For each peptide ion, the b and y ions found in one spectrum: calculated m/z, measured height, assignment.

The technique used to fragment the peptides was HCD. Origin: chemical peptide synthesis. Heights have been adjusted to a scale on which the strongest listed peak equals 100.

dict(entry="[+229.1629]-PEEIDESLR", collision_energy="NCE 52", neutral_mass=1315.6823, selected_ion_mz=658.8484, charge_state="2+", mz=[175.1190,288.2030,327.2230,375.2350,456.2656,504.2776,585.3082,619.3046,698.3922,732.3887,813.4192,861.4312,942.4617], RelativeIntensity=[100,11,2,23,33,30,41,2,5,2,21,1,2], ann=["y(1)","y(2)","b(1)","y(3)","b(2)","y(4)","b(3)","y(5)","b(4)","y(6)","b(5)","y(7)","b(6)"])

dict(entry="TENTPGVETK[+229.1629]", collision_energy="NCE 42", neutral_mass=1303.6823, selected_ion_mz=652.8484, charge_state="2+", mz=[231.0975,345.1405,376.2757,430.2580,446.1881,477.3234,606.3660,705.4344,762.4559,859.5087], RelativeIntensity=[88,21,60,26,6,93,90,26,62,100], ann=["b(2)","b(3)","y(1)","y(6)++","b(4)","y(2)","y(3)","y(4)","y(5)","y(6)"])

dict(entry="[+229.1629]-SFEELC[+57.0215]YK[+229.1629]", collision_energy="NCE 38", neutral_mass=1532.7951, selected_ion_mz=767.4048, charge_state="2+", mz=[317.2022,376.2757,464.2707,539.3391,593.3132,699.3697,722.3558,812.4538,835.4399,941.4964,995.4705,1070.5389,1158.5339,1217.6074], RelativeIntensity=[71,70,34,52,64,61,100,38,39,22,34,14,10,12], ann=["b(1)","y(1)","b(2)","y(2)","b(3)","y(3)","b(4)","y(4)","b(5)","y(5)","b(6)","y(6)","b(7)","y(7)"])

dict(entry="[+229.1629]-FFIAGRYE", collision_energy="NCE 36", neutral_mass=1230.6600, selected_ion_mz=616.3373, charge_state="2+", mz=[148.0604,311.1237,377.2386,461.2790,467.2249,524.3070,542.8107,595.2834,637.3911,708.4282,765.4497,855.4359], RelativeIntensity=[11,40,71,82,6,93,30,40,100,57,42,98], ann=["y(1)","y(2)","b(1)","b(6)++","y(3)","b(2)","b(7)++","y(5)","b(3)","b(4)","b(5)","y(7)"])

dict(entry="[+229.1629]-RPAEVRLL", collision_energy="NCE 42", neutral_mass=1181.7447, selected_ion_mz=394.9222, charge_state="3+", mz=[132.1019,193.6393,245.1860,277.6842,342.2055,386.2713,391.7397,399.2476,401.2871,483.3241,500.3555,554.3612,629.3981,683.4038,700.4352,782.4722,797.4880], RelativeIntensity=[19,26,9,13,100,15,19,3,17,2,48,2,26,12,20,8,25], ann=["y(1)","b(1)++","y(2)","b(3)++","b(4)++","b(1)","b(5)++","y(7)++","y(3)","b(2)","y(4)","b(3)","y(5)","b(4)","y(6)","b(5)","y(7)"])

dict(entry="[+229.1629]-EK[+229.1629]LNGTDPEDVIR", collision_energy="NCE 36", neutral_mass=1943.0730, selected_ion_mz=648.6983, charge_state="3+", mz=[175.1190,288.2030,358.7390,359.2128,387.2714,415.2810,472.3025,500.8132,502.2984,551.3370,608.8505,657.3769,721.8982,728.3937,779.4117,793.4410,828.9459,843.4207,885.4879,1001.4898,1115.5327,1216.6937], RelativeIntensity=[22,2,6,5,29,5,10,4,8,6,100,1,4,67,29,2,4,2,3,2,2,1], ann=["y(1)","y(2)","b(2)++","b(1)","y(3)","b(3)++","b(4)++","b(5)++","y(4)","b(6)++","b(7)++","b(8)++","b(9)++","y(6)","b(10)++","y(12)++","b(11)++","y(7)","b(12)++","y(9)","y(10)","b(7)"])

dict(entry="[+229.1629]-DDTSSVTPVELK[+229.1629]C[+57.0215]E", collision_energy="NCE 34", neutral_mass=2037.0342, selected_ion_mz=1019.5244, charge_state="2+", mz=[308.0911,345.1971,460.2241,561.2718,648.3038,665.3490,735.3358,778.4330,834.4042,865.9825,907.4756,935.4519,945.9978,1006.5441,1032.5046,1103.5968,1131.5731,1204.6445,1260.6157,1303.7129,1373.6997,1390.7449,1477.7770,1578.8246,1693.8516], RelativeIntensity=[4,39,100,22,24,35,42,31,37,23,25,41,8,4,2,54,7,21,11,6,4,8,4,6,2], ann=["y(2)","b(1)","b(2)","b(3)","b(4)","y(3)","b(5)","y(4)","b(6)","b(12)++","y(5)","b(7)","b(13)++","y(6)","b(8)","y(7)","b(9)","y(8)","b(10)","y(9)","b(11)","y(10)","y(11)","y(12)","y(13)"])

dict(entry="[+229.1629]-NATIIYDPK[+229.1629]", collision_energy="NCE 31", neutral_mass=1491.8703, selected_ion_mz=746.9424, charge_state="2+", mz=[344.2131,376.2757,415.2502,473.3285,516.2979,588.3555,629.3820,742.4661,751.4188,864.5028,905.5294,977.5869,1020.5563,1078.6345,1149.6716], RelativeIntensity=[5,2,5,100,8,3,10,10,4,4,4,2,65,2,2], ann=["b(1)","y(1)","b(2)","y(2)","b(3)","y(3)","b(4)","b(5)","y(4)","y(5)","b(6)","y(6)","b(7)","y(7)","y(8)"])

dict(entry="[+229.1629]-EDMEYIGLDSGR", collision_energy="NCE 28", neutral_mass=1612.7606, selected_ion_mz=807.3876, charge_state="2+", mz=[175.1190,232.1404,319.1725,359.2128,434.1994,474.2397,604.3049,605.2802,717.3890,734.3228,880.4523,897.3862,1009.4949,1010.4702,1067.4917,1140.5354,1180.5757,1255.5624,1295.6027,1382.6348,1439.6561], RelativeIntensity=[10,2,100,13,5,41,9,7,5,21,11,18,4,15,6,16,4,6,25,1,2], ann=["y(1)","y(2)","y(3)","b(1)","y(4)","b(2)","y(6)","b(3)","y(7)","b(4)","y(8)","b(5)","y(9)","b(6)","b(7)","y(10)","b(8)","y(11)","b(9)","b(10)","b(11)"])

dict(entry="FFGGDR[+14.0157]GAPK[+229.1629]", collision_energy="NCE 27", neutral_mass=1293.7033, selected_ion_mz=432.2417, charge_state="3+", mz=[237.1679,295.1441,386.2556,472.2798,473.3285,500.7905,574.3247], RelativeIntensity=[2,3,3,4,3,100,33], ann=["y(2)++","b(2)","y(5)++","y(7)++","y(2)","y(8)++","y(9)++"])